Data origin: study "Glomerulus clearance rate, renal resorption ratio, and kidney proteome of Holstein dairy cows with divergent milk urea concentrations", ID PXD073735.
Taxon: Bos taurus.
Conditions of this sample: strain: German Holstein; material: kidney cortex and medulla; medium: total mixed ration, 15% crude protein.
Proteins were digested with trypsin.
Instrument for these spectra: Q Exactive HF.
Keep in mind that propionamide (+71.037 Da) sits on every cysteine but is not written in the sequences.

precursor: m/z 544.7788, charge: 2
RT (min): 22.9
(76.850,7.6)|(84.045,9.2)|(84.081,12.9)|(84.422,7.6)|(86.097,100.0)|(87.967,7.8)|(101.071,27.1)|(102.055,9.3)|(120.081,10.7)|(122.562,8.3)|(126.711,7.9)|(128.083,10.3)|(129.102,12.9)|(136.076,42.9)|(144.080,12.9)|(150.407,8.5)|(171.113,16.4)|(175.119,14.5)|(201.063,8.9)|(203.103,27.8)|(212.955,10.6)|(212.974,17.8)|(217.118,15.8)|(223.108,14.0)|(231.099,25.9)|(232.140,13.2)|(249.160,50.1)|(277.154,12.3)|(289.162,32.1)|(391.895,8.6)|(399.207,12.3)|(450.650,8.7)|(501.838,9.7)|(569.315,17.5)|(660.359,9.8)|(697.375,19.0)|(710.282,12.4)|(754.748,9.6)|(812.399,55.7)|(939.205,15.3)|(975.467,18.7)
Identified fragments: 86.097: L/I immonium | 136.076: Y immonium | 171.113: internal-GI | 175.119: y1 | 249.160: a2 | 277.154: b2 | 399.207: y3 | 569.315: y5 | 697.375: y7 | 812.399: y8 | 975.467: y9
Peptide: IYDGAGIHSR - confident, 99%
Modified residues: none
Formula: C47H73N15O15
Intensity explained: 48%
Backbone bonds with an ion: 6 of 9
Order not shown by the fragments: G4-A5, G6-I7, H8-S9